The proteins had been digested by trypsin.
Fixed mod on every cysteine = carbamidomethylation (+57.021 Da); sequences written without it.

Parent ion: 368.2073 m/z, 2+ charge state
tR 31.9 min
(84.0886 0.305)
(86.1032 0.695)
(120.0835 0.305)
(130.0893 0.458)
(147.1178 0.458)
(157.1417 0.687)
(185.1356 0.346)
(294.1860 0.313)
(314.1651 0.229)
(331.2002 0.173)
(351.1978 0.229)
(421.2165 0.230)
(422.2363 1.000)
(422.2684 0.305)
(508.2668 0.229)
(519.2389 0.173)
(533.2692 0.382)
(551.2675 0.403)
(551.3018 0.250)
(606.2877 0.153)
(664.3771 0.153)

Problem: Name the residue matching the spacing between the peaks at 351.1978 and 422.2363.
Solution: The step is 71.0385; alanine (A) has residue mass 71.0371 and matches it.

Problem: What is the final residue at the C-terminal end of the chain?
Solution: Residue: lysine (K).

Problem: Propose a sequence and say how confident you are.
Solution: ALEAGFK - high, 95%

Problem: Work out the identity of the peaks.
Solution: 294.1860 y2 | 351.1978 y3 | 422.2363 y4 | 551.2675 y5 | 664.3771 y6 | 314.1651 b3 | 533.2692 y5-H2O | 120.0835 imm F

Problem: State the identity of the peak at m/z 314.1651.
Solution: The ion b3 gives the peak at m/z 314.1651; it corresponds to the first 3 residues (ALE), charge 1+.

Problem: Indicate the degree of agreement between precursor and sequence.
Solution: The calculated m/z comes out at 368.2054, for an error of +5.1 ppm.